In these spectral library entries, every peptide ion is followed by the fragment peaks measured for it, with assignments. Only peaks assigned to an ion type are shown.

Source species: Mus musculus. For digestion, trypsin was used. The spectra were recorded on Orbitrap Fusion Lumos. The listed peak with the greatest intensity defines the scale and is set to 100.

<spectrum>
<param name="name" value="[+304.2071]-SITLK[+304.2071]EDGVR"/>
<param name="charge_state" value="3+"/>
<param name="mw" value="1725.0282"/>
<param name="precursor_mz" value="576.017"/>
<peak_mz>331.208 1395.828 175.118 446.234 1280.802 1452.850 392.245 305.213 505.329 606.376 1221.703 158.092 1334.791 1120.659 719.461 588.367</peak_mz>
<i>100 56 24 14 13 12 9 9 8 7 4 4 4 4 3 3</i>
<annotation>"y3" "b7" "y1" "y4" "b6" "b8" "b1" "whole tag" "b2" "b3" "y8" "y1-NH3" "y9" "y7" "b4" "b3-H2O"</annotation>
</spectrum>
Confidence: 0.99

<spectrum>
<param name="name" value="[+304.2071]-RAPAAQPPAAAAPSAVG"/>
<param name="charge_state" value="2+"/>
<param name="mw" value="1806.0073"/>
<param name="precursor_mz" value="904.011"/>
<peak_mz>1377.789 1306.752 1349.791 899.535 1235.715 256.128 430.229 1278.758 238.118 996.588 355.196 582.843 871.541 1561.872 408.223 908.479 479.260 816.955 866.487 337.185 185.091 1543.865 882.511 1164.678 1207.725 1614.897 771.478 327.166 547.322 305.214 501.266 167.081 743.484 175.107 461.316</peak_mz>
<i>100 65 42 39 38 22 20 17 15 15 13 13 13 13 12 10 9 8 8 7 7 7 7 6 6 6 5 5 4 4 4 4 4 3 3</i>
<annotation>"b12" "b11" "a12" "b6" "b10" "int. APS" "y5" "a11" "int. APS-H2O" "b7" "int. PSAV" "b9^2" "a6" "b14" "int. PPAAA" "y11" "int. PPAAAA" "b15^2" "b16^2" "int. PPAA" "int. PS" "b14-H2O" "b6-NH3" "b9" "a10" "b15-H2O" "b5" "int. AAPS" "b8^2" "whole tag" "y6" "int. PS-H2O" "a5" "y2" "b1"</annotation>
</spectrum>
Confidence: 0.99

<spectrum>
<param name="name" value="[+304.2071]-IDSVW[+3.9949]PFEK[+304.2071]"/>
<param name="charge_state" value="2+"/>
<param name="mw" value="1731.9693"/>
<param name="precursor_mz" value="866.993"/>
<peak_mz>824.483 533.325 451.319 418.298 305.214 620.357 909.498 390.303 719.425 881.504 580.362 1014.557 691.429 1200.653 727.431 602.346 996.544 701.415 592.362 1315.685 374.171 1153.619 1282.664 562.352</peak_mz>
<i>100 73 57 57 49 46 37 33 31 31 27 19 18 10 9 8 8 7 6 5 5 4 3 3</i>
<annotation>"y4" "b2" "y1" "b1" "whole tag" "b3" "b5" "a1" "b4" "a5" "y2" "y5" "a4" "y7" "y3" "b3-H2O" "y5-H2O" "b4-H2O" "a3" "y8" "int. PFE" "b7" "b8" "y2-H2O"</annotation>
</spectrum>
Confidence: 0.90